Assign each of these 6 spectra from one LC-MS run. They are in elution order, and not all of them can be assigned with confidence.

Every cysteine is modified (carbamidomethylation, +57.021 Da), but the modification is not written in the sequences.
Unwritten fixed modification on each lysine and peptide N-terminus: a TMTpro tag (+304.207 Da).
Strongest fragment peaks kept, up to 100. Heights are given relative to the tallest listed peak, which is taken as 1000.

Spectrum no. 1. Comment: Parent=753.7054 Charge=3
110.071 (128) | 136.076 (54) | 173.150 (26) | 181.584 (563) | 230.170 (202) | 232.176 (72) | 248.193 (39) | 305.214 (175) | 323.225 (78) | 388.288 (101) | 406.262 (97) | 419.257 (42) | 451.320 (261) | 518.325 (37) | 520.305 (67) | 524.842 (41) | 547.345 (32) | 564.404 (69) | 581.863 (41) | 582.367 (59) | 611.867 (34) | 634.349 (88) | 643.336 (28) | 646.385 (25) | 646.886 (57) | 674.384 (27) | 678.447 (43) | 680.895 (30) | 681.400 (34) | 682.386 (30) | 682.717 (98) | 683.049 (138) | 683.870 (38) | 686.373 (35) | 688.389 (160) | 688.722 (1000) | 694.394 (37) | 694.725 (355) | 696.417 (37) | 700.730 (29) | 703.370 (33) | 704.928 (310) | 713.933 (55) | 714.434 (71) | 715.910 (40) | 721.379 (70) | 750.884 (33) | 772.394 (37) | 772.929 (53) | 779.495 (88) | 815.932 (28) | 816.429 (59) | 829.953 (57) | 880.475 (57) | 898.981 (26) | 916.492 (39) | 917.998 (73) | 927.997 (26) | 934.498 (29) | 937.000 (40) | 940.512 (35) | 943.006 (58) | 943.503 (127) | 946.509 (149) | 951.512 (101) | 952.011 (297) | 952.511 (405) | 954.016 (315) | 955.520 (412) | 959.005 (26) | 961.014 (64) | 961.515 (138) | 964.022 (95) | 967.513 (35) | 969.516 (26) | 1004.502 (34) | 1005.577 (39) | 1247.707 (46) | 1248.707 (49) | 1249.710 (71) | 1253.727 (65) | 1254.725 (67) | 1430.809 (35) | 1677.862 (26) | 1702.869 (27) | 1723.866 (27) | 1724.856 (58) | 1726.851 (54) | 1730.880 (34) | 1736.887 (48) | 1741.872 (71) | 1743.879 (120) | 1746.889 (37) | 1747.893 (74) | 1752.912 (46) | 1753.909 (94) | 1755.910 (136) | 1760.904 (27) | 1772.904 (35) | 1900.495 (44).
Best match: TNNS[Phospho]S[Phospho]ENLRTNLK
Confidence: 0.90
Mass error: -0.5 ppm
Protein's organism: Plasmodium falciparum
Order taken from the database: L8-R9
Ion assignments: 451.320 (y1), 564.404 (y2), 678.447 (y3), 779.495 (y4), 524.842 (y6++), 581.863 (y7++), 646.385 (y8++), 406.262 (b1), 520.305 (b2), 634.349 (b3), 680.895 (y9-H3PO4++), 721.379 (y9-NH3++), 703.370 (b4-H3PO4), 305.214 (whole tag), 681.400 (y9-H3PO4++ iso1)

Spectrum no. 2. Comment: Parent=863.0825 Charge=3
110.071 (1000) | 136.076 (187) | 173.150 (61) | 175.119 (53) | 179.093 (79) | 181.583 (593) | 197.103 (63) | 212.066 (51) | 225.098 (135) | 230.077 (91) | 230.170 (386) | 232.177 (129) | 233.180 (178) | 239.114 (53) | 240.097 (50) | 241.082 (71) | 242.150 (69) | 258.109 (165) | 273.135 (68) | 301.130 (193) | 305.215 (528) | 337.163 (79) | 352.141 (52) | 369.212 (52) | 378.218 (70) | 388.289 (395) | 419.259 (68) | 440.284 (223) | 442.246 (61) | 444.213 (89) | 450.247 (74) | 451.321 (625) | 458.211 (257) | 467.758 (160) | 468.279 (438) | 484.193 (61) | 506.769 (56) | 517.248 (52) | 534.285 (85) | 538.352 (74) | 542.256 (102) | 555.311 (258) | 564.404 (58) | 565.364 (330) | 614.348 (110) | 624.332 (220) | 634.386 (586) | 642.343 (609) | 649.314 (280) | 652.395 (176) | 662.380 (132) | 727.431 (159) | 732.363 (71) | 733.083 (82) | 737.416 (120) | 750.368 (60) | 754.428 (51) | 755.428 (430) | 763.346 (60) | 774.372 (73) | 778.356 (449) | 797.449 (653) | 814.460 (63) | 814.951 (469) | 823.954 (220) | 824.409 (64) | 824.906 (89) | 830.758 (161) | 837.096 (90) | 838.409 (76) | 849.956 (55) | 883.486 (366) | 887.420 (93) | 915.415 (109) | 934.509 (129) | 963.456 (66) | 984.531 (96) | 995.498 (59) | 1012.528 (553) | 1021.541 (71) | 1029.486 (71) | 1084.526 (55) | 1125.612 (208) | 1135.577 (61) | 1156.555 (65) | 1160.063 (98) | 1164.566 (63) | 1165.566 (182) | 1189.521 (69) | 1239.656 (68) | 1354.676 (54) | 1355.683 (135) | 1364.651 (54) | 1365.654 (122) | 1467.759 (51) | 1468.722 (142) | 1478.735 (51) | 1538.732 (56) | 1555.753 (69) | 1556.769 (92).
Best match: YSSIQEINDNSHYS[Phospho]NK
Confidence: 0.99
Mass error: +0.3 ppm
Protein's organism: Plasmodium falciparum
Order taken from the database: H12-Y13
Ion assignments: 451.321 (y1), 565.364 (y2), 732.363 (y3), 468.279 (b1), 555.311 (b2), 642.343 (b3), 755.428 (b4), 883.486 (b5), 1012.528 (b6), 1125.612 (b7), 1239.656 (b8), 1354.676 (b9), 1468.722 (b10), 1555.753 (b11), 634.386 (y3-H3PO4), 797.449 (y4-H3PO4), 934.509 (y5-H3PO4), 467.758 (y5-H3PO4++), 1021.541 (y6-H3PO4), 1135.577 (y7-H3PO4), 1364.651 (y9-H3PO4), 624.332 (b3-H2O), 737.416 (b4-H2O), 995.498 (b6-NH3), 1538.732 (b11-NH3), 440.284 (a1), 614.348 (a3), 727.431 (a4), 984.531 (a6), 197.103 (int(SH-CO)), 225.098 (int(SH)), 230.077 (int(ND)), 240.097 (int(QE-H2O)), 242.150 (int(IQ)), 258.109 (int(QE)), 273.135 (int(HY-CO)), 301.130 (int(HY)), 110.071 (imm. H), 136.076 (imm. Y), 305.215 (whole tag), 1556.769 (b11 iso1)

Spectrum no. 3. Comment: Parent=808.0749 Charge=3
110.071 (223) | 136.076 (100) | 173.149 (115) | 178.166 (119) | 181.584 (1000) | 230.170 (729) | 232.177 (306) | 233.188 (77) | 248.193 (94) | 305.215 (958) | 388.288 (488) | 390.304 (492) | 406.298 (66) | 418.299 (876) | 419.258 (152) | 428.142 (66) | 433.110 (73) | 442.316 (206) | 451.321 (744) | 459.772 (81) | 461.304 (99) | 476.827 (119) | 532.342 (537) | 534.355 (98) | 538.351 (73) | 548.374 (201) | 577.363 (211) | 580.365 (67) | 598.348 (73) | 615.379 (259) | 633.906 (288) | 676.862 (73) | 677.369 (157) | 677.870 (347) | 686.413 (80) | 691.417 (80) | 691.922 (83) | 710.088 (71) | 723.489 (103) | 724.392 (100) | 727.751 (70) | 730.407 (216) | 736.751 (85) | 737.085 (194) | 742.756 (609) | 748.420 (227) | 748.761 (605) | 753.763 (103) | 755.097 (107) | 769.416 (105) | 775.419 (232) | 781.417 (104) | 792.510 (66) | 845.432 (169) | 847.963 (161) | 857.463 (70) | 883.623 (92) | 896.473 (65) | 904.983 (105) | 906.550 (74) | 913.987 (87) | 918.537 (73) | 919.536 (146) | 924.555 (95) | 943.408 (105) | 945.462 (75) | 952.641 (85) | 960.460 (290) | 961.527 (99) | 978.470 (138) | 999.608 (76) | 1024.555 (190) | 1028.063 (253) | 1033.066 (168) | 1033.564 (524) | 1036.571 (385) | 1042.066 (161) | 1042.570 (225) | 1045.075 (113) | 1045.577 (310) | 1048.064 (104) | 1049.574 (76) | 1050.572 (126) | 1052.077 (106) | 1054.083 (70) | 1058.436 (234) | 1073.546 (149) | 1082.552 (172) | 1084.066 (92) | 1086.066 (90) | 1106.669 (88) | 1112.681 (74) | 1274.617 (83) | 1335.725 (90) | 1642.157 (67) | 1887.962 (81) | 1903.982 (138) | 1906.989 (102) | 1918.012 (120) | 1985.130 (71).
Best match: INT[Phospho]DDDLSNS[Phospho]KK
Confidence: 0.98
Mass error: +0.7 ppm
Protein's organism: Plasmodium falciparum
Order taken from the database: T3-D5, L7-S10
Ion assignments: 451.321 (y1), 883.623 (y2), 442.316 (y2++), 418.299 (b1), 532.342 (b2), 943.408 (b5), 1058.436 (b6), 952.641 (y3-H3PO4), 476.827 (y3-H3PO4++), 577.363 (y5-H3PO4++), 633.906 (y6-H3PO4++), 691.417 (y7-H3PO4++), 615.379 (b3-H3PO4), 730.407 (b4-H3PO4), 845.432 (b5-H3PO4), 960.460 (b6-H3PO4), 1073.546 (b7-H3PO4), 1274.617 (b9-H3PO4), 390.304 (a1), 775.419 (parent-H3PO4+++), 305.215 (whole tag), 691.922 (y7-H3PO4++ iso1)

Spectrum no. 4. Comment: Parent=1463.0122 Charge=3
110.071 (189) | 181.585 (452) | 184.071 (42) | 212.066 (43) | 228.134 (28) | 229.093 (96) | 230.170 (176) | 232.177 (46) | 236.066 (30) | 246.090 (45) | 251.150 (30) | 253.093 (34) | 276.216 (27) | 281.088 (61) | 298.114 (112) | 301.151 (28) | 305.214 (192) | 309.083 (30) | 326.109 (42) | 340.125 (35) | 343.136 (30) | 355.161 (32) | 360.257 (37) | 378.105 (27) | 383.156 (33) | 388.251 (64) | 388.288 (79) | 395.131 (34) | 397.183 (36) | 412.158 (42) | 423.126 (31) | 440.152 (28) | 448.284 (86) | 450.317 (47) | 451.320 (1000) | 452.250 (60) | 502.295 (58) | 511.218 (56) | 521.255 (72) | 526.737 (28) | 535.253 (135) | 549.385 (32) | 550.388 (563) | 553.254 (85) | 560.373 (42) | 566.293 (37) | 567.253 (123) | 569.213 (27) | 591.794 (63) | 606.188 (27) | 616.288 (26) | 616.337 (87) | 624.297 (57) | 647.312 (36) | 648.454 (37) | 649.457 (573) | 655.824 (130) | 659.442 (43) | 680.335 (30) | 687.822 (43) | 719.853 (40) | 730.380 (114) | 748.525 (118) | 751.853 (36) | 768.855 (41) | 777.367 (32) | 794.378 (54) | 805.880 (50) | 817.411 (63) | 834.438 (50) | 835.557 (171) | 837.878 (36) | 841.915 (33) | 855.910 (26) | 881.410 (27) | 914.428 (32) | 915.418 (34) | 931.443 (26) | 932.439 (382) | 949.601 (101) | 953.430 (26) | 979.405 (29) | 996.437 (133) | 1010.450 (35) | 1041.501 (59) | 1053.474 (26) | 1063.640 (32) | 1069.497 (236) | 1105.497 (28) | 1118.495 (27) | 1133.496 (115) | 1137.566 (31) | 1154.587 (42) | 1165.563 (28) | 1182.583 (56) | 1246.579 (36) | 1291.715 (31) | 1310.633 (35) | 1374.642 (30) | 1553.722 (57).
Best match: M[Oxidation]NNNSDHLQQNGVMNLNS[Phospho]NNVENNNNNNSVVVK
Confidence: 0.90
Mass error: -4.9 ppm
Protein's organism: Plasmodium falciparum
Order taken from the database: N11-N26
Ion assignments: 451.320 (y1), 550.388 (y2), 649.457 (y3), 748.525 (y4), 835.557 (y5), 949.601 (y6), 1063.640 (y7), 452.250 (b1), 566.293 (b2), 680.335 (b3), 794.378 (b4), 881.410 (b5), 996.437 (b6), 1133.496 (b7), 567.253 (b7++), 1246.579 (b8), 1374.642 (b9), 687.822 (b9++), 751.853 (b10++), 502.295 (b2-CH4SO), 616.337 (b3-CH4SO), 730.380 (b4-CH4SO), 817.411 (b5-CH4SO), 932.439 (b6-CH4SO), 979.405 (b6-NH3), 1069.497 (b7-CH4SO), 1182.583 (b8-CH4SO), 1310.633 (b9-CH4SO), 1105.497 (a7), 228.134 (int(NL)), 229.093 (int(NN)), 246.090 (int(MN)), 251.150 (int(HL)), 253.093 (int(DH)), 301.151 (int(NSV)), 340.125 (int(SDH)), 343.136 (int(NNN)), 395.131 (int(LNS[Phospho])), 110.071 (imm. H), 305.214 (whole tag)

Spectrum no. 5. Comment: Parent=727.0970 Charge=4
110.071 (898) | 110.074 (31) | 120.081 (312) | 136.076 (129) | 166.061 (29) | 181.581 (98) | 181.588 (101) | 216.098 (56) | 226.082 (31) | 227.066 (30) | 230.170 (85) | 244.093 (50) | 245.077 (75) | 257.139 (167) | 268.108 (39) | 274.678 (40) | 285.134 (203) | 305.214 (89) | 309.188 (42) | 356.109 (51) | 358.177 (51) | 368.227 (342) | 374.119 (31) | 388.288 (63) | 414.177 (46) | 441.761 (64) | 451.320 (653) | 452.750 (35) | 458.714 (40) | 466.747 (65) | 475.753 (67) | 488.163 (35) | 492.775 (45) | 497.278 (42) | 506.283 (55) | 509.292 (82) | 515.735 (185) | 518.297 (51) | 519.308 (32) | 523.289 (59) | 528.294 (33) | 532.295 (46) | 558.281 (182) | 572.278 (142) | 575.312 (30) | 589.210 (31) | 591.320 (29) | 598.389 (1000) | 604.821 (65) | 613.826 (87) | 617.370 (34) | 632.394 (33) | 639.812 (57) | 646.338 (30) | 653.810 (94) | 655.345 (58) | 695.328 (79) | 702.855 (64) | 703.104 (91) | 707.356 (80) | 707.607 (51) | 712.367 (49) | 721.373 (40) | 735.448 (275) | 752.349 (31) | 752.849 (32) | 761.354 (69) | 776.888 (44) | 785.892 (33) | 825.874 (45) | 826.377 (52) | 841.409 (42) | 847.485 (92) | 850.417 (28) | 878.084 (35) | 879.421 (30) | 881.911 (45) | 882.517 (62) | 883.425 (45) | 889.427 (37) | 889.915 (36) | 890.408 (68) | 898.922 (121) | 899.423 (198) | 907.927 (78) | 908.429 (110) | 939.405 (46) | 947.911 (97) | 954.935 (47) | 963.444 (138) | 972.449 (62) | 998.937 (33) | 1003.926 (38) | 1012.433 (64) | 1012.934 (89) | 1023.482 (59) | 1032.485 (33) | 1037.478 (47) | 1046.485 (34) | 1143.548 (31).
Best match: SRS[Phospho]SNNIYTNEEDEFHFK
Confidence: 0.65
Not ruled out: S[Phospho]RSSNNIYTNEEDEFHFK - 0.30
Protein's organism: Plasmodium falciparum
Ion assignments under the best match: 451.320 (y1), 598.389 (y2), 735.448 (y3), 368.227 (y3++), 882.517 (y4), 441.761 (y4++), 506.283 (y5++), 881.911 (y11++), 274.678 (b2++), 358.177 (b3++), 458.714 (b5++), 515.735 (b6++), 1143.548 (b7), 572.278 (b7++), 653.810 (b8++), 761.354 (b10++), 825.874 (b11++), 947.911 (b13++), 1012.433 (b14++), 497.278 (y5-H2O++), 617.370 (b3-H3PO4), 309.188 (b3-H3PO4++), 466.747 (b6-H3PO4++), 523.289 (b7-H3PO4++), 604.821 (b8-H3PO4++), 655.345 (b9-H3PO4++), 695.328 (b9-H2O++), 712.367 (b10-H3PO4++), 752.349 (b10-H2O++), 776.888 (b11-H3PO4++), 841.409 (b12-H3PO4++), 898.922 (b13-H3PO4++), 939.405 (b13-NH3++), 963.444 (b14-H3PO4++), 1003.926 (b14-NH3++), 216.098 (int(TN)), 226.082 (int(NE-H2O)), 227.066 (int(ED-H2O)), 244.093 (int(NE)), 245.077 (int(ED)), 257.139 (int(FH-CO)), 285.134 (int(FH)), 356.109 (int(EED-H2O)), 374.119 (int(EED)), 414.177 (int(EFH)), 488.163 (int(NEED)), 110.071 (imm. H), 120.081 (imm. F), 136.076 (imm. Y), 305.214 (whole tag), 752.849 (b10-H2O++ iso1), 826.377 (b11++ iso1), 899.423 (b13-H3PO4++ iso1), 1012.934 (b14++ iso1)

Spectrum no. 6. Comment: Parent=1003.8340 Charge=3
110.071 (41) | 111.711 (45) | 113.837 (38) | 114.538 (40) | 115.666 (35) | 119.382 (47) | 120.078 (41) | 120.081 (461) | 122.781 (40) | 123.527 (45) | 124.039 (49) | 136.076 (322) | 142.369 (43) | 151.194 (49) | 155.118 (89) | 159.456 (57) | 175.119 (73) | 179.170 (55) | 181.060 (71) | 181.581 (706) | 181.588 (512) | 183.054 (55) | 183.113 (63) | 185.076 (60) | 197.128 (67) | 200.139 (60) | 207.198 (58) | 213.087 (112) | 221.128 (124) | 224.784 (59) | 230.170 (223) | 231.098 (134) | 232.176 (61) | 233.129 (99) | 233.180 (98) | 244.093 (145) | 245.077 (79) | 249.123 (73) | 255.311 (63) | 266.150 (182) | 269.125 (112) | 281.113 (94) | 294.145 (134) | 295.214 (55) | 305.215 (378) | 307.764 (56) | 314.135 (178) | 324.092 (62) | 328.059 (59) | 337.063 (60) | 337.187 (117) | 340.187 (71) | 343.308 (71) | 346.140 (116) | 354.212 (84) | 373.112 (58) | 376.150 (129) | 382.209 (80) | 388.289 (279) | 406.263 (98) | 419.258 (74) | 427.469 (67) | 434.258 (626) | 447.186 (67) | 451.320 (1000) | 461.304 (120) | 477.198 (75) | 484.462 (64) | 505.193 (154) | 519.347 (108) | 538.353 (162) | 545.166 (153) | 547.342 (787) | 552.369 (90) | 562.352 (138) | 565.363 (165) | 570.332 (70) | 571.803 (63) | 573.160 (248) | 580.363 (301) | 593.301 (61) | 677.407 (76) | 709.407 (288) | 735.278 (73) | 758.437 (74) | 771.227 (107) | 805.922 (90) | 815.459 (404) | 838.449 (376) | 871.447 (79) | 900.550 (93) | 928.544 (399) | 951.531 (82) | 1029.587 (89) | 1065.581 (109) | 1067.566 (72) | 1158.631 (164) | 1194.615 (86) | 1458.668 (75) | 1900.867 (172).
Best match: EIPNGITETFES[Phospho]IENIEEEK
Confidence: 0.55
Not ruled out: EIPNGITET[Phospho]FESIENIEEEK - 0.40
Protein's organism: Plasmodium falciparum
Ion assignments under the best match: 451.320 (y1), 580.363 (y2), 709.407 (y3), 838.449 (y4), 951.531 (y5), 1065.581 (y6), 1194.615 (y7), 434.258 (b1), 547.342 (b2), 758.437 (b4), 815.459 (b5), 928.544 (b6), 1029.587 (b7), 1158.631 (b8), 562.352 (y2-H2O), 406.263 (a1), 519.347 (a2), 900.550 (a6), 269.125 (int(PNG)), 382.209 (int(IPNG)), 545.166 (int(TFES[Phospho])), 120.081 (imm. F), 305.215 (whole tag)

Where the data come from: The origin of the sample is Plasmodium falciparum 3D7. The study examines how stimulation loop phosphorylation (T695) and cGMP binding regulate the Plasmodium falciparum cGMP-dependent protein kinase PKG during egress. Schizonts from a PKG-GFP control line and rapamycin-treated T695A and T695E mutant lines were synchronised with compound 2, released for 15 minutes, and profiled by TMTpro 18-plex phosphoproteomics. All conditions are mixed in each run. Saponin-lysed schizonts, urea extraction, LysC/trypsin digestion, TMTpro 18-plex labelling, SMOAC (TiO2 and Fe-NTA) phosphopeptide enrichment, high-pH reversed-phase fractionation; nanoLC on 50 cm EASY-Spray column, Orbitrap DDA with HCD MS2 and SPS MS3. Conditions of this sample: strain: 3D7; material: schizonts; treatment: compound 2 for 2 h then washout for 15 min; extract: phosphopeptides (SMOAC TiO2 and Fe-NTA), high pH reversed-phase fraction; tmt mix: PKG-GFP control, pkg T695A and pkg T695E lines (rapamycin treated), 3 biological x 2 technical replicates; fraction: 4. Digestion enzyme: trypsin. The peptide ions were fragmented by HCD; the mass spectrometer was Orbitrap Eclipse.